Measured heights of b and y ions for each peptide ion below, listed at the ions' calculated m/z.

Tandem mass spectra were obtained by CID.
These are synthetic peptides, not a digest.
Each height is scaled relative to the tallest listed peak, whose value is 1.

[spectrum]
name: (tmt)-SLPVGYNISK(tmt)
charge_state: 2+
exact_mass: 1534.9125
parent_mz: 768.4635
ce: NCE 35
Peak, mz, I(rel), Annotation
1, 317.202, 0.220, b1
2, 376.276, 0.060, y1
3, 430.286, 0.350, b2
4, 463.308, 0.170, y2
5, 527.339, 0.030, b3
6, 553.824, 0.040, y8++
7, 576.392, 0.070, y3
8, 610.366, 0.040, y9++
9, 626.407, 0.130, b4
10, 683.429, 0.060, b5
11, 690.435, 0.150, y4
12, 846.492, 0.070, b6
13, 853.498, 0.070, y5
14, 910.520, 0.280, y6
15, 960.535, 0.090, b7
16, 1009.588, 0.060, y7
17, 1073.619, 0.090, b8
18, 1106.641, 1.000, y8
19, 1160.651, 0.050, b9
20, 1219.725, 0.100, y9

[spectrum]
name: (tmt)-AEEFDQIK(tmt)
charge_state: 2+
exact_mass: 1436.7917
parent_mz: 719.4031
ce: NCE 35
Peak, mz, I(rel), Annotation
1, 301.207, 0.060, b1
2, 376.276, 0.320, y1
3, 430.250, 0.180, b2
4, 489.360, 0.120, y2
5, 559.292, 0.250, b3
6, 617.418, 0.710, y3
7, 706.361, 0.080, b4
8, 732.445, 0.090, y4
9, 821.388, 1.000, b5
10, 879.514, 0.220, y5
11, 949.446, 0.200, b6
12, 1008.556, 0.150, y6
13, 1062.531, 0.160, b7
14, 1137.599, 0.090, y7

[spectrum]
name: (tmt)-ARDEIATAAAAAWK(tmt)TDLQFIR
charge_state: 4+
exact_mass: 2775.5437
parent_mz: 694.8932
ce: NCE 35
Peak, mz, I(rel), Annotation
1, 229.158, 0.035, b2++
2, 286.671, 0.349, b3++
3, 288.203, 0.023, y2
4, 301.207, 0.023, b1
5, 351.193, 0.395, b4++
6, 407.735, 0.128, b5++
7, 435.271, 0.093, y3
8, 443.253, 0.163, b6++
9, 457.308, 0.035, b2
10, 493.777, 0.256, b7++
11, 502.959, 0.012, y10+++
12, 526.638, 0.012, y11+++
13, 529.296, 0.663, b8++
14, 550.317, 0.070, y12+++
15, 563.330, 0.070, y4
16, 564.814, 0.709, b9++
17, 572.335, 0.081, b3
18, 573.996, 0.116, y13+++
19, 597.675, 0.023, y14+++
20, 600.333, 0.698, b10++
21, 625.377, 0.233, y8++
22, 629.028, 0.326, b14+++
23, 631.358, 0.012, y15+++
24, 635.851, 1.000, b11++
25, 655.037, 0.291, y16+++
26, 662.711, 0.140, b15+++
27, 671.370, 0.546, b12++
28, 676.414, 1.000, y5
29, 701.378, 0.488, b4
30, 718.417, 0.558, y9++
31, 738.748, 0.186, b17+++
32, 753.935, 0.640, y10++
33, 764.409, 0.081, b13++
34, 774.088, 0.047, y19+++
35, 781.434, 0.349, b18+++
36, 789.454, 0.779, y11++
37, 791.441, 0.174, y6
38, 814.462, 0.070, b5
39, 824.972, 0.954, y12++
40, 826.122, 0.326, y20+++
41, 830.457, 0.151, b19+++
42, 860.491, 0.872, y13++
43, 868.151, 0.360, b20+++
44, 885.499, 0.128, b6
45, 892.489, 0.256, y7
46, 896.009, 0.477, y14++
47, 943.038, 0.081, b14++
48, 946.533, 0.395, y15++
49, 982.052, 0.256, y16++
50, 986.547, 0.058, b7
51, 993.562, 0.012, b15++
52, 1038.594, 0.163, y17++
53, 1051.076, 0.047, b16++
54, 1057.584, 0.070, b8
55, 1103.115, 0.186, y18++
56, 1107.618, 0.058, b17++
57, 1128.621, 0.070, b9
58, 1160.629, 0.035, y19++
59, 1171.647, 0.058, b18++
60, 1199.658, 0.058, b10
61, 1245.181, 0.035, b19++
62, 1249.747, 0.035, y8
63, 1270.695, 0.035, b11
64, 1341.732, 0.058, b12
65, 1435.826, 0.012, y9
66, 1506.863, 0.012, y10

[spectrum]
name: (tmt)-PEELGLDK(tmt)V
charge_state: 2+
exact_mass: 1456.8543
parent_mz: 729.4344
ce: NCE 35
Peak, mz, I(rel), Annotation
1, 456.266, 0.240, b2
2, 475.344, 1.000, y2
3, 501.805, 0.020, y7++
4, 585.308, 0.280, b3
5, 590.371, 0.100, y3
6, 670.895, 0.650, b8++
7, 698.392, 0.500, b4
8, 703.455, 0.070, y4
9, 755.414, 0.080, b5
10, 760.477, 0.240, y5
11, 868.498, 0.100, b6
12, 873.561, 0.200, y6
13, 983.525, 0.910, b7
14, 1002.603, 0.170, y7
15, 1131.646, 0.030, y8

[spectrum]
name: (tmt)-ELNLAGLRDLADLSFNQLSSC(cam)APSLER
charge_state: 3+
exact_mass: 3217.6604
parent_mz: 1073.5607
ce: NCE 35
Peak, mz, I(rel), Annotation
1, 359.213, 0.030, b1
2, 472.297, 0.020, b2
3, 548.837, 0.050, b8++
4, 586.340, 0.050, b3
5, 601.330, 0.100, y5
6, 606.351, 0.220, b9++
7, 662.893, 0.020, b10++
8, 672.367, 0.040, y6
9, 698.411, 0.070, b11++
10, 699.424, 0.070, b4
11, 755.925, 1.000, b12++
12, 770.461, 0.080, b5
13, 812.467, 0.100, b13++
14, 827.482, 0.040, b6
15, 832.398, 0.060, y7
16, 855.983, 0.100, b14++
17, 912.433, 0.020, y16++
18, 919.430, 0.090, y8
19, 929.517, 0.070, b15++
20, 940.567, 0.030, b7
21, 986.539, 0.160, b16++
22, 1006.462, 0.270, y9
23, 1050.568, 0.260, b17++
24, 1062.007, 0.040, y19++
25, 1107.110, 0.180, b18++
26, 1119.546, 0.140, y10
27, 1140.058, 0.020, y20++
28, 1150.626, 0.060, b19++
29, 1194.142, 0.060, b20++
30, 1211.695, 0.030, b9
31, 1225.111, 0.050, y22++
32, 1247.605, 0.070, y11
33, 1260.629, 0.070, y23++
34, 1274.157, 0.080, b21++
35, 1309.676, 0.160, b22++
36, 1317.171, 0.060, y24++
37, 1324.779, 0.020, b10
38, 1358.202, 0.020, b23++
39, 1361.648, 0.080, y12
40, 1374.193, 0.070, y25++
41, 1395.816, 0.020, b11
42, 1401.718, 0.020, b24++
43, 1430.735, 0.110, y26++
44, 1458.260, 0.030, b25++
45, 1508.716, 0.060, y13
46, 1510.843, 0.070, b12
47, 1522.782, 0.210, b26++
48, 1595.748, 0.060, y14
49, 1623.927, 0.030, b13
50, 1708.832, 0.500, y15
51, 1710.959, 0.070, b14
52, 1823.859, 0.020, y16
53, 1858.027, 0.010, b15
54, 1894.896, 0.020, y17

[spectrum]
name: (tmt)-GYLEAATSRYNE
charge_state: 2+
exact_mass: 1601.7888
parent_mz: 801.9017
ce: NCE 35
Peak, mz, I(rel), Annotation
1, 287.192, 0.050, b1
2, 425.167, 0.010, y3
3, 450.255, 0.130, b2
4, 563.339, 0.140, b3
5, 581.268, 0.060, y4
6, 589.822, 0.210, b9++
7, 658.810, 0.020, y11++
8, 668.300, 0.060, y5
9, 671.354, 0.100, b10++
10, 692.382, 0.570, b4
11, 728.375, 1.000, b11++
12, 763.419, 0.220, b5
13, 769.348, 0.940, y6
14, 834.456, 0.200, b6
15, 840.385, 0.080, y7
16, 911.422, 0.310, y8
17, 935.504, 0.090, b7
18, 1022.536, 0.050, b8
19, 1040.464, 0.130, y9
20, 1153.548, 0.090, y10
21, 1178.637, 0.010, b9
22, 1316.612, 0.050, y11

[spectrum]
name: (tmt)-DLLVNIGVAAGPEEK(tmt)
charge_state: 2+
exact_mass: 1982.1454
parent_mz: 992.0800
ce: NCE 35
Peak, mz, I(rel), Annotation
1, 345.197, 0.200, b1
2, 376.276, 0.130, y1
3, 458.281, 0.280, b2
4, 505.318, 0.130, y2
5, 543.803, 0.070, y9++
6, 571.365, 0.470, b3
7, 634.361, 0.010, y3
8, 670.434, 0.430, b4
9, 706.901, 0.020, y12++
10, 731.414, 0.280, y4
11, 784.477, 0.660, b5
12, 788.435, 0.670, y5
13, 859.472, 0.500, y6
14, 897.561, 0.650, b6
15, 930.509, 0.720, y7
16, 954.582, 0.430, b7
17, 1029.578, 0.160, y8
18, 1053.651, 0.460, b8
19, 1086.599, 1.000, y9
20, 1124.688, 0.380, b9
21, 1195.725, 0.340, b10
22, 1199.683, 0.260, y10
23, 1252.746, 0.140, b11
24, 1313.726, 0.530, y11
25, 1412.795, 0.230, y12
26, 1478.842, 0.040, b13
27, 1525.879, 0.090, y13
28, 1607.884, 0.060, b14
29, 1638.963, 0.080, y14

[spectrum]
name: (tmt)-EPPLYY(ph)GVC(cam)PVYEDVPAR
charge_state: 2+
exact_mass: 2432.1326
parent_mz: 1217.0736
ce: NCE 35
Peak, mz, I(rel), Annotation
1, 343.209, 0.020, y3
2, 359.213, 0.080, b1
3, 442.277, 0.170, y4
4, 456.266, 0.010, b2
5, 557.304, 0.030, y5
6, 666.402, 0.060, b4
7, 686.347, 0.040, y6
8, 829.466, 0.030, b5
9, 849.410, 0.060, y7
10, 989.444, 0.060, y16++
11, 1037.971, 1.000, y17++
12, 1045.531, 0.190, y9
13, 1072.495, 0.030, b6
14, 1129.517, 0.020, b7
15, 1205.562, 0.040, y10
16, 1228.585, 0.030, b8
17, 1304.630, 0.020, y11
18, 1361.652, 0.080, y12
19, 1388.616, 0.080, b9
20, 1584.737, 0.040, b11
21, 1604.682, 0.040, y13
22, 1747.800, 0.010, b12
23, 1767.745, 0.070, y14
24, 1876.843, 0.020, b13
25, 1880.829, 0.070, y15
26, 1977.882, 0.070, y16
27, 1991.870, 0.100, b14

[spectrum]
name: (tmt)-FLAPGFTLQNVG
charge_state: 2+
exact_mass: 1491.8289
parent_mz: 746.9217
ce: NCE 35
Peak, mz, I(rel), Annotation
1, 490.323, 0.214, b2
2, 530.293, 0.071, y5
3, 561.360, 1.000, b3
4, 631.341, 0.071, y6
5, 862.502, 0.214, b6
6, 932.484, 0.786, y9
7, 963.550, 0.071, b7
8, 1003.521, 0.214, y10
9, 1076.634, 0.143, b8
10, 1204.693, 0.071, b9

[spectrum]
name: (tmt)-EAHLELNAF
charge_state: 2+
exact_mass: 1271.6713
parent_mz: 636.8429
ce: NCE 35
Peak, mz, I(rel), Annotation
1, 340.700, 0.020, b4++
2, 405.221, 0.140, b5++
3, 430.250, 0.010, b2
4, 461.763, 0.150, b6++
5, 464.250, 0.010, y4
6, 518.785, 0.530, b7++
7, 554.303, 1.000, b8++
8, 567.309, 0.060, b3
9, 680.393, 0.060, b4
10, 809.435, 0.080, b5
11, 922.520, 0.060, b6

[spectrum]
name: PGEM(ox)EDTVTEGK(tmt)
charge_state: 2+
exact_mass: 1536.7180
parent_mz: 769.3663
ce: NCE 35
Peak, mz, I(rel), Annotation
1, 284.124, 0.040, b3
2, 376.276, 0.060, y1
3, 431.159, 0.070, b4
4, 432.255, 0.030, y6++
5, 433.297, 0.430, y2
6, 560.202, 0.130, b5
7, 562.340, 0.250, y3
8, 627.808, 0.010, y9++
9, 663.387, 1.000, y4
10, 675.229, 0.340, b6
11, 692.329, 0.010, y10++
12, 720.840, 0.030, y11++
13, 762.456, 0.120, y5
14, 776.277, 0.040, b7
15, 863.504, 0.440, y6
16, 875.345, 0.100, b8
17, 976.393, 0.040, b9
18, 978.531, 0.240, y7
19, 1105.435, 0.070, b10
20, 1107.573, 0.110, y8
21, 1162.457, 0.020, b11
22, 1254.609, 0.040, y9
23, 1383.651, 0.020, y10

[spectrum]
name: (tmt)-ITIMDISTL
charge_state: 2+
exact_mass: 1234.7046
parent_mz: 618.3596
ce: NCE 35
Peak, mz, I(rel), Annotation
1, 233.150, 0.200, y2
2, 320.182, 0.300, y3
3, 688.427, 0.100, b4
4, 803.453, 0.300, b5
5, 916.538, 1.000, b6
6, 1003.570, 0.500, b7

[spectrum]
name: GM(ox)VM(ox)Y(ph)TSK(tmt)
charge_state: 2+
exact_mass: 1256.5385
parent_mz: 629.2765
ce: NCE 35
Peak, mz, I(rel), Annotation
1, 205.064, 0.050, b2
2, 304.133, 0.060, b3
3, 376.276, 0.130, y1
4, 451.168, 0.080, b4
5, 463.308, 0.210, y2
6, 477.714, 0.240, y5++
7, 527.248, 1.000, y6++
8, 564.355, 0.290, y3
9, 600.766, 0.020, y7++
10, 694.198, 0.120, b5
11, 795.245, 0.050, b6
12, 807.385, 0.320, y4
13, 882.277, 0.040, b7
14, 954.421, 0.260, y5
15, 1053.489, 0.060, y6

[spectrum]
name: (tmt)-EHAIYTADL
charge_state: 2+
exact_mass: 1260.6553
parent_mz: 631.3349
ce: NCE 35
Peak, mz, I(rel), Annotation
1, 247.129, 0.030, y2
2, 318.166, 0.020, y3
3, 340.700, 0.030, b4++
4, 419.214, 0.030, y4
5, 422.232, 0.090, b5++
6, 452.232, 0.020, y8++
7, 472.756, 0.120, b6++
8, 496.272, 0.020, b2
9, 508.274, 0.060, b7++
10, 565.788, 1.000, b8++
11, 567.309, 0.070, b3
12, 582.277, 0.100, y5
13, 680.393, 0.200, b4
14, 695.361, 0.010, y6
15, 843.456, 0.120, b5
16, 944.504, 0.030, b6
17, 1015.541, 0.020, b7